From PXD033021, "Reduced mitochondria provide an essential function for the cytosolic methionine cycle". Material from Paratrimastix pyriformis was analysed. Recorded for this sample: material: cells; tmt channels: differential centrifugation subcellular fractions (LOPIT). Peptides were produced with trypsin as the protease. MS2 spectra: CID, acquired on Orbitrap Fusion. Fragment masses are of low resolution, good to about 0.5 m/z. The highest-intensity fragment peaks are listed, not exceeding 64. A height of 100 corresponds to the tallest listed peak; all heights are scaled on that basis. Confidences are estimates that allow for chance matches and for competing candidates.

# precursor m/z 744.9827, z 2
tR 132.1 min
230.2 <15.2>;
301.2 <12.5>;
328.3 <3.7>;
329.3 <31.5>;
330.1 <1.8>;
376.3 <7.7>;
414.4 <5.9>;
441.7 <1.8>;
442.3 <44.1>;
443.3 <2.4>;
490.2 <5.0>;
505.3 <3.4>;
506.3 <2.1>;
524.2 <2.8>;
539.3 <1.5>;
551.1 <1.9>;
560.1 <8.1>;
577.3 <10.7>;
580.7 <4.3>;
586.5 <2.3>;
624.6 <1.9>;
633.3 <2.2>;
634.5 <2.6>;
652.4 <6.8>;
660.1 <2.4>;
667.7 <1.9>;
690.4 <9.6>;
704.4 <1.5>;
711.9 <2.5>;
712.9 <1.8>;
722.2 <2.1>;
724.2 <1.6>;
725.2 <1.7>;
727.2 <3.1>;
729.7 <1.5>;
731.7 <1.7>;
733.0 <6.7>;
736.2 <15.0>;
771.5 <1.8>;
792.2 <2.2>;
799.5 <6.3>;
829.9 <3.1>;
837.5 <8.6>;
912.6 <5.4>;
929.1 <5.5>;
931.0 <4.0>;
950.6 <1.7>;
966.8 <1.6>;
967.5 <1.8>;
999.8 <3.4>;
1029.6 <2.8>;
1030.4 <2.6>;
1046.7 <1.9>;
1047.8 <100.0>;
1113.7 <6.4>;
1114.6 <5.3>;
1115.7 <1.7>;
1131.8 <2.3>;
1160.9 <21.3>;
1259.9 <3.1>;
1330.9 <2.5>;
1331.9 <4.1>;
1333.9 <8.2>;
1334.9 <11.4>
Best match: (tmt)-VIPLFLSNK(tmt) (99%)
Modified residues: a TMT 6/10/11-plex tag on the N-terminus and a TMT 6/10/11-plex tag on K9
Chemical formula: C66[13C]8H123N13[15N]2O16
Cleavages seen: 8 of 8
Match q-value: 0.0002
Protein match: ATP-dependent RNA helicase (PAPYR_9667, A0ABQ8UEX4)
Location: 37-45
Protein's organism: Paratrimastix pyriformis
Precursor neutral mass: 1487.951 Da
Stretches of unproven order: none
Assigned peaks:
230.2 <15.2> "unassigned";
301.2 <12.5> "a1";
328.3 <3.7> "unassigned";
329.3 <31.5> "b1";
330.1 <1.8> "unassigned";
376.3 <7.7> "y1";
414.4 <5.9> "a2";
441.7 <1.8> "unassigned";
442.3 <44.1> "b2";
443.3 <2.4> "b2 M+1";
490.2 <5.0> "y2";
505.3 <3.4> "unassigned";
506.3 <2.1> "unassigned";
524.2 <2.8> "y7^2";
539.3 <1.5> "b3";
551.1 <1.9> "unassigned";
560.1 <8.1> "unassigned";
577.3 <10.7> "y3";
580.7 <4.3> "unassigned";
586.5 <2.3> "unassigned";
624.6 <1.9> "unassigned";
633.3 <2.2> "unassigned";
634.5 <2.6> "b4-H2O";
652.4 <6.8> "b4";
660.1 <2.4> "unassigned";
667.7 <1.9> "unassigned";
690.4 <9.6> "y4";
704.4 <1.5> "unassigned";
711.9 <2.5> "unassigned";
712.9 <1.8> "unassigned";
722.2 <2.1> "unassigned";
724.2 <1.6> "unassigned";
725.2 <1.7> "unassigned";
727.2 <3.1> "unassigned";
729.7 <1.5> "unassigned";
731.7 <1.7> "unassigned";
733.0 <6.7> "unassigned";
736.2 <15.0> "parent-H2O^2";
771.5 <1.8> "unassigned";
792.2 <2.2> "unassigned";
799.5 <6.3> "b5";
829.9 <3.1> "unassigned";
837.5 <8.6> "y5";
912.6 <5.4> "b6";
929.1 <5.5> "unassigned";
931.0 <4.0> "unassigned";
950.6 <1.7> "unassigned";
966.8 <1.6> "unassigned";
967.5 <1.8> "unassigned";
999.8 <3.4> "b7";
1029.6 <2.8> "y7-H2O";
1030.4 <2.6> "unassigned";
1046.7 <1.9> "unassigned";
1047.8 <100.0> "y7";
1113.7 <6.4> "b8";
1114.6 <5.3> "b8 M+1";
1115.7 <1.7> "unassigned";
1131.8 <2.3> "unassigned";
1160.9 <21.3> "y8";
1259.9 <3.1> "unassigned";
1330.9 <2.5> "unassigned";
1331.9 <4.1> "unassigned";
1333.9 <8.2> "unassigned";
1334.9 <11.4> "unassigned"